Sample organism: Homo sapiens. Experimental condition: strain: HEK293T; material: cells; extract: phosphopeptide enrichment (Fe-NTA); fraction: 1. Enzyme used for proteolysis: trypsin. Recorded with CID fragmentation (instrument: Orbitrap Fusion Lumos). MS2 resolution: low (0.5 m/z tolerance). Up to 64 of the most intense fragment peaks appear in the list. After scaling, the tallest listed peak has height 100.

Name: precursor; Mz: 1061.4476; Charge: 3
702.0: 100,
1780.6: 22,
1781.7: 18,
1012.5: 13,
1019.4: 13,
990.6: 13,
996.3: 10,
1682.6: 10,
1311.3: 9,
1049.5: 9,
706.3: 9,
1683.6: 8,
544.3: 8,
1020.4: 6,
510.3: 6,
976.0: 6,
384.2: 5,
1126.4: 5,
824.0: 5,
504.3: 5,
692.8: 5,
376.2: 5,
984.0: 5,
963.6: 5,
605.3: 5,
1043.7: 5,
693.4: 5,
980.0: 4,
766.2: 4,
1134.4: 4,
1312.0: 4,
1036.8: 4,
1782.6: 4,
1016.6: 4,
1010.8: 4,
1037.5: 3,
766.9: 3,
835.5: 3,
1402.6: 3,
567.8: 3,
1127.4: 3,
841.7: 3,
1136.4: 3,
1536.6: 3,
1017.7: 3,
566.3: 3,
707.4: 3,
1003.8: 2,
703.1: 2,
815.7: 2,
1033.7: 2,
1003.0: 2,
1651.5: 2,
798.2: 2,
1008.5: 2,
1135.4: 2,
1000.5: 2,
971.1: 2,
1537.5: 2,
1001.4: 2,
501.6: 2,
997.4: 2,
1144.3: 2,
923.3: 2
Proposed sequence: [TMT6plex]-EQLS[Phospho]ETEGS[Phospho]GEDEPGNDPSETTQK[TMT6plex] [moderate, 80%]; else [TMT6plex]-EQLSET[Phospho]EGS[Phospho]GEDEPGNDPSETTQK[TMT6plex] [very low, 15%]
Taxon: Homo sapiens
Neutral mass: 3181.321 Da
Peak labels for the first candidate: 376.2 y1, 504.3 y2, 605.3 y3, 706.3 y4, 835.5 y5, 1019.4 y7, 510.3 y7^2, 1134.4 y8, 567.8 y8^2, 1402.6 y11, 702.0 y11^2, 766.2 y12^2, 824.0 y13^2, 997.4 b6, 1126.4 b7, 1536.6 b11, 1651.5 b12, 1780.6 b13, 980.0 y17-H3PO4^2, 1682.6 b13-H3PO4, 841.7 b13-H3PO4^2, 976.0 b16-H3PO4^2, 707.4 y4+i, 1020.4 y7+i, 1127.4 b7+i, 1135.4 y8+i, 1537.5 b11+i, 1683.6 b13-H3PO4+i, 1781.7 b13+i